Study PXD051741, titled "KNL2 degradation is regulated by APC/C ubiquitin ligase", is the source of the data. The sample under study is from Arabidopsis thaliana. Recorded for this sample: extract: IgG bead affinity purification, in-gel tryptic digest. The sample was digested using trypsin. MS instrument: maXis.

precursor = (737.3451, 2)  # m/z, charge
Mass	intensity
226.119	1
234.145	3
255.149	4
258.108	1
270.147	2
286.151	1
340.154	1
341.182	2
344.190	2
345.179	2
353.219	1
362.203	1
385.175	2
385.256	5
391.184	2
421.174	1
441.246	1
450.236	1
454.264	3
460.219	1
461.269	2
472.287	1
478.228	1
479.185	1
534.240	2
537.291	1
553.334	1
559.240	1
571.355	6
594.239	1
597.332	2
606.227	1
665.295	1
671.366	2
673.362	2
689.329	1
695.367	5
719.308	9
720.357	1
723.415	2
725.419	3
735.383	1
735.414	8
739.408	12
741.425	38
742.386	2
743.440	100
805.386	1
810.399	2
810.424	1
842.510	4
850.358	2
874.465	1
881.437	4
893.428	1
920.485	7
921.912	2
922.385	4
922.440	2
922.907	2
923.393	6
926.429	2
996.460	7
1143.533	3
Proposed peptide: SDKFDADAYVQSK [90%]
PTMs: none; Monoisotopic mass: 1472.6783 Da; Error: -1.8 ppm; Bonds covered: 9 of 12; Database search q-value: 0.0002; Observed mass: 1472.676 Da
Ions assigned:
  996.460 y_9
  695.367 y_6
  881.437 y_8
  1143.533 y_10
  234.145 y_2
  345.179 y_3-NH3
  344.190 y_3-H2O
  850.358 b_8
  810.399 y_7
  461.269 y_4
  450.236 a_4
  362.203 y_3
  460.219 b_4-H2O
  478.228 b_4